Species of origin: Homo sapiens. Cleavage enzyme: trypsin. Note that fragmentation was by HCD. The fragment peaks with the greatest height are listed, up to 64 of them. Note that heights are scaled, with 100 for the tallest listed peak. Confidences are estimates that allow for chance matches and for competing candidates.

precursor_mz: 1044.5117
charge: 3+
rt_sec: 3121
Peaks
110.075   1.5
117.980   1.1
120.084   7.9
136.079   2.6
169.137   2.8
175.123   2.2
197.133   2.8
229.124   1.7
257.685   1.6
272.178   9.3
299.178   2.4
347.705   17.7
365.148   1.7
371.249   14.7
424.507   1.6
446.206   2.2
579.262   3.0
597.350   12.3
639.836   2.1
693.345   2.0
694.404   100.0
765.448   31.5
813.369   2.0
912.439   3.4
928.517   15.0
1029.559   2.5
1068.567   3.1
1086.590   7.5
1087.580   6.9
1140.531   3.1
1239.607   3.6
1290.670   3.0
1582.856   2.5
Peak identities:
| m/z | ion |
|---|---|
| 1290.670 | y12 |
| 1068.567 | y10-H2O |
| 1582.856 | y15-NH3 |
| 912.439 | b15-H2O++ |
Interpretation: [+42.0106]-YQRVELNDGHFMPVLGFGTYAPPEVPR
Est. probability: 0.60
Precursor neutral mass: 3130.513 Da